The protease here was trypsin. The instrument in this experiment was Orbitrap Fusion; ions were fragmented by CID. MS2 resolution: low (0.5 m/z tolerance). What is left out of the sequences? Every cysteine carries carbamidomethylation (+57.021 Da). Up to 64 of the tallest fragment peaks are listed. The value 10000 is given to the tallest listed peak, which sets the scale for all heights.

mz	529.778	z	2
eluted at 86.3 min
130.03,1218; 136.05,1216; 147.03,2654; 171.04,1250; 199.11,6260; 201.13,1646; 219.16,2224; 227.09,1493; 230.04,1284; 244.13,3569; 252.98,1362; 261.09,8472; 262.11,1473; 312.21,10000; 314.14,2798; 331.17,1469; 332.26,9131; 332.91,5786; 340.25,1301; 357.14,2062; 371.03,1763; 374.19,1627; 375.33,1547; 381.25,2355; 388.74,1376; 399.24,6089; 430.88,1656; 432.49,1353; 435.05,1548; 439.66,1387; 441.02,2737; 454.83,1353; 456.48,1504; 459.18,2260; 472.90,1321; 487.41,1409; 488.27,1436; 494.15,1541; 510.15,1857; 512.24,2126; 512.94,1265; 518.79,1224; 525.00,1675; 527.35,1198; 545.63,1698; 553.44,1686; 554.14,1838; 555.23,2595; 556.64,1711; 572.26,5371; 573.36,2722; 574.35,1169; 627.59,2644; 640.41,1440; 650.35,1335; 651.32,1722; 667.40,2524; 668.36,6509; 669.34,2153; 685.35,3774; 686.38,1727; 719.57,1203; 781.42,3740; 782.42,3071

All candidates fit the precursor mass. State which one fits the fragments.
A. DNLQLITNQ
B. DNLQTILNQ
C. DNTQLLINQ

The peptide is DNTQLLINQ (C). Matched ions (b and y): 3 for A, 7 for B and 9 for C.

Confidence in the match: high
Labelled peaks: 130.03 y1-NH3; 147.03 y1; 230.04 b2; 244.13 y2-NH3; 261.09 y2; 314.14 b3-NH3; 331.17 b3; 357.14 y3-NH3; 374.19 y3; 459.18 b4; 487.41 y4; 555.23 b5-NH3; 572.26 b5; 573.36 b5 isotope; 668.36 b6-NH3; 669.34 b6-NH3 isotope; 685.35 b6; 686.38 b6 isotope; 781.42 b7-NH3